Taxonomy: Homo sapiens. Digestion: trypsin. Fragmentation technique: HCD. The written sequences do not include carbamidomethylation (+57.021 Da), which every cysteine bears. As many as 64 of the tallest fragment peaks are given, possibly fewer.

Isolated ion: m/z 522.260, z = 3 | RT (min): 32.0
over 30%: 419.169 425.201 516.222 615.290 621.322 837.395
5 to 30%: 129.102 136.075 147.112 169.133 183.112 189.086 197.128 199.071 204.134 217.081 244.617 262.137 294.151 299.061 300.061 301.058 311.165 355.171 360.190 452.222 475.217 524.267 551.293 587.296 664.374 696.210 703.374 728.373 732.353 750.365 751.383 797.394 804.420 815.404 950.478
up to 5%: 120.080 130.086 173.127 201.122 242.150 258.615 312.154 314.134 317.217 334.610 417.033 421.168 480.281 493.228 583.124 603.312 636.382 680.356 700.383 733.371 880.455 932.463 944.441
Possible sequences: {"RM(+15.99)DPVLSEPVYDK": "very high"}
Explained intensity: 84%; Bonds covered: 10 of 12; Source protein: Transcription factor RelB (RELB, Q01201); Residues: 283-295; Species: Homo sapiens; Residues whose order the peaks leave open: R1-D3
Fragment matches:
147.112: y1 +K
262.137: y2 +D
425.201: y3 +Y
524.267: y4 +V
621.322: y5 +P
311.165: y5 2+
750.365: y6 +E
837.395: y7 +S
950.478: y8 +L
419.169: b3 +RM(+15.99)D
516.222: b4 +P
258.615: b4 2+
615.290: b5 +V
728.373: b6 +L
815.404: b7 +S
944.441: b8 +E
129.102: y1-H2O
130.086: y1-NH3
603.312: y5-H2O
732.353: y6-H2O
932.463: y8-H2O
355.171: b3-CH4SO
452.222: b4-CH4SO
551.293: b5-CH4SO
664.374: b6-CH4SO
797.394: b7-H2O
880.455: b8-CH4SO
587.296: a5
700.383: a6
169.133: int(PV-CO)
173.127: int(LS-CO)
183.112: int(LS-H2O)
189.086: int(SE-CO)
197.128: int(PV)
199.071: int(SE-H2O)
201.122: int(LS)
217.081: int(SE)
312.154: int(DPV)
314.134: int(SEP)
360.190: int(PVY)
475.217: int(PVYD)
136.075: Y immonium